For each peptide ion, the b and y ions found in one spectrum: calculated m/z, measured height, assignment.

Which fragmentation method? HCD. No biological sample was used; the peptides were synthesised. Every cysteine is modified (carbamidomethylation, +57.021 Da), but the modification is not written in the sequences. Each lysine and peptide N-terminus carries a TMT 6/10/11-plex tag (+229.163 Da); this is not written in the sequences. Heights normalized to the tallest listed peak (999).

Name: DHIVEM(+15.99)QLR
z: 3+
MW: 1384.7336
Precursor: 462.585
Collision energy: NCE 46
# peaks
> 175.119 [200] y1
> 241.632 [90] b2 2+
> 288.203 [50] y2
> 298.174 [20] b3 2+
> 345.197 [999] b1
> 416.262 [50] y3
> 482.256 [829] b2
> 595.340 [60] b3
> 692.340 [10] y5

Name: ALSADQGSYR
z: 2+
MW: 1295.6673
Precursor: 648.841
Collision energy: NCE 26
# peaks
> 175.119 [100] y1
> 301.207 [130] b1
> 338.182 [20] y2
> 414.291 [90] b2
> 482.236 [20] y4
> 501.323 [50] b3
> 572.361 [40] b4
> 610.294 [999] y5
> 687.387 [979] b5
> 725.321 [30] y6
> 796.358 [30] y7
> 815.446 [40] b6
> 872.468 [40] b7
> 883.390 [100] y8
> 959.500 [90] b8
> 996.474 [110] y9
> 1122.563 [80] b9

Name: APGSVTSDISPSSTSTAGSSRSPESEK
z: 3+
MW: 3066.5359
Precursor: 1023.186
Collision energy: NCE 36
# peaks
> 301.207 [999] b1
> 376.276 [210] y1
> 455.282 [53] b3
> 505.318 [53] y2
> 542.314 [105] b4
> 592.350 [158] y3
> 641.382 [158] b5
> 742.430 [53] b6
> 818.446 [210] y5
> 905.478 [105] y6
> 944.489 [473] b8
> 962.477 [368] y17 2+
> 1005.992 [315] y18 2+
> 1057.573 [105] b9
> 1062.535 [473] y19 2+
> 1082.040 [53] b21 2+
> 1120.048 [53] y20 2+
> 1144.605 [210] b10
> 1163.564 [158] y21 2+
> 1214.088 [263] y22 2+
> 1238.604 [53] b24 2+
> 1263.622 [53] y23 2+
> 1292.664 [53] y10
> 1307.138 [53] y24 2+
> 1346.641 [105] b26 2+
> 1384.175 [579] y26 2+

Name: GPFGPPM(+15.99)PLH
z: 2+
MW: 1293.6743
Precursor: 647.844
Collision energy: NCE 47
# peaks
> 156.077 [709] y1
> 269.161 [60] y2
> 287.192 [190] b1
> 366.214 [50] y3
> 384.244 [40] b2
> 531.313 [150] b3
> 588.334 [999] b4
> 685.387 [80] b5

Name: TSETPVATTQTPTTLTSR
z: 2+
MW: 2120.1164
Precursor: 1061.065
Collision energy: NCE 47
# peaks
> 175.119 [559] y1
> 262.151 [200] y2
> 331.218 [759] b1
> 363.199 [170] y3
> 418.250 [619] b2
> 476.283 [130] y4
> 547.292 [999] b3
> 553.296 [20] y10 2+
> 577.330 [90] y5
> 648.340 [619] b4
> 678.378 [20] y6
> 745.393 [60] b5
> 775.431 [160] y7
> 844.461 [190] b6
> 876.479 [40] y8
> 915.498 [120] b7
> 1004.537 [20] y9
> 1016.546 [30] b8
> 1105.585 [30] y10
> 1206.632 [10] y11
> 1277.670 [20] y12
> 1473.791 [20] y14

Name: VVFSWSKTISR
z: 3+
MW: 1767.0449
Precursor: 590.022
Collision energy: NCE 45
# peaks
> 175.119 [899] y1
> 262.151 [150] y2
> 329.239 [999] b1
> 375.235 [80] y3
> 428.307 [729] b2
> 460.790 [60] y6 2+
> 476.283 [240] y4
> 575.375 [450] b3
> 597.346 [50] y8 2+
> 646.892 [140] b7 2+
> 662.407 [490] b4
> 670.880 [130] y9 2+
> 697.416 [60] b8 2+
> 720.414 [110] y10 2+
> 797.474 [40] b10 2+
> 848.487 [90] b5
> 920.573 [110] y6
> 935.519 [100] b6
> 1106.652 [100] y7
> 1193.684 [230] y8
> 1340.752 [160] y9
> 1439.821 [110] y10

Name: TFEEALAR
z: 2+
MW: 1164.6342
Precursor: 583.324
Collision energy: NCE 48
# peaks
> 175.119 [999] y1
> 246.156 [110] y2
> 331.218 [320] b1
> 359.240 [80] y3
> 430.277 [350] y4
> 478.286 [250] b2
> 559.320 [210] y5
> 607.329 [569] b3
> 688.362 [60] y6
> 736.371 [969] b4
> 807.409 [340] b5
> 835.431 [70] y7
> 920.493 [40] b6

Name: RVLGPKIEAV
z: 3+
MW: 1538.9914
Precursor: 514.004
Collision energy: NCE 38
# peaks
> 118.086 [599] y1
> 189.123 [599] y2
> 193.639 [399] b1 2+
> 299.716 [200] b3 2+
> 328.226 [200] b4 2+
> 555.382 [799] b6 2+
> 611.924 [399] b7 2+
> 676.445 [999] b8 2+
> 711.964 [200] b9 2+

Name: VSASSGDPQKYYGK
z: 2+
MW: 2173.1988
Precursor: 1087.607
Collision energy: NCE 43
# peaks
> 329.239 [809] b1
> 376.276 [370] y1
> 416.271 [679] b2
> 433.297 [460] y2
> 487.308 [370] b3
> 574.340 [290] b4
> 596.361 [350] y3
> 661.372 [130] b5
> 671.400 [200] y7 2+
> 708.398 [40] b10 2+
> 759.424 [300] y4
> 833.420 [999] b7
> 1058.532 [80] b9
> 1116.682 [100] y5
> 1341.793 [210] y7

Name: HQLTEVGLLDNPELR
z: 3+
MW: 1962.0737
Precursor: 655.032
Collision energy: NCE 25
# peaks
> 175.119 [30] y1
> 248.147 [40] b2 2+
> 257.653 [10] y4 2+
> 288.203 [40] y2
> 304.690 [60] b3 2+
> 314.674 [10] y5 2+
> 355.213 [100] b4 2+
> 367.229 [30] b1
> 417.246 [10] y3
> 419.735 [569] b5 2+
> 428.730 [40] y7 2+
> 469.269 [230] b6 2+
> 485.272 [30] y8 2+
> 495.288 [50] b2
> 497.780 [999] b7 2+
> 513.783 [10] y9 2+
> 514.298 [180] y4
> 554.322 [280] b8 2+
> 563.317 [30] y10 2+
> 608.372 [90] b3
> 610.864 [50] b9 2+
> 628.341 [210] y5
> 668.377 [90] b10 2+
> 709.419 [50] b4
> 725.399 [40] b11 2+
> 743.368 [529] y6
> 838.462 [180] b5
> 856.452 [390] y7
> 937.530 [80] b6
> 969.536 [110] y8
> 994.552 [150] b7
> 1026.558 [390] y9
> 1107.636 [70] b8
> 1125.626 [70] y10
> 1254.669 [30] y11
> 1355.717 [10] y12

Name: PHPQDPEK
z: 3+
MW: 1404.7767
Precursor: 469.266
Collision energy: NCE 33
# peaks
> 232.645 [50] b2 2+
> 281.171 [20] b3 2+
> 301.689 [240] y3 2+
> 345.200 [160] b4 2+
> 359.203 [30] y4 2+
> 376.276 [190] y1
> 402.714 [559] b5 2+
> 464.282 [999] b2
> 471.758 [330] y6 2+
> 505.318 [130] y2
> 602.371 [839] y3
> 689.393 [30] b4
> 717.398 [250] y4
> 804.420 [110] b5
> 845.457 [30] y5

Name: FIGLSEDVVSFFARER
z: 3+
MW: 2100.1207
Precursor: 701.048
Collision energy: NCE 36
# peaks
> 175.119 [350] y1
> 266.154 [20] y4 2+
> 304.162 [60] y2
> 339.688 [30] y5 2+
> 377.239 [250] b1
> 413.222 [50] y6 2+
> 456.738 [110] y7 2+
> 460.263 [10] y3
> 490.323 [160] b2
> 506.272 [90] y8 2+
> 531.300 [40] y4
> 547.344 [200] b3
> 555.806 [739] y9 2+
> 613.320 [140] y10 2+
> 660.428 [390] b4
> 677.841 [20] y11 2+
> 678.368 [80] y5
> 721.357 [60] y12 2+
> 747.460 [170] b5
> 777.899 [40] y13 2+
> 806.410 [230] y14 2+
> 825.437 [70] y6
> 862.952 [250] y15 2+
> 876.503 [110] b6
> 899.490 [70] b14 2+
> 912.469 [230] y7
> 964.012 [200] b15 2+
> 991.530 [999] b7
> 1011.537 [100] y8
> 1090.598 [250] b8
> 1110.605 [60] y9
> 1189.667 [40] b9
> 1225.632 [20] y10
> 1276.699 [20] b10
> 1441.707 [20] y12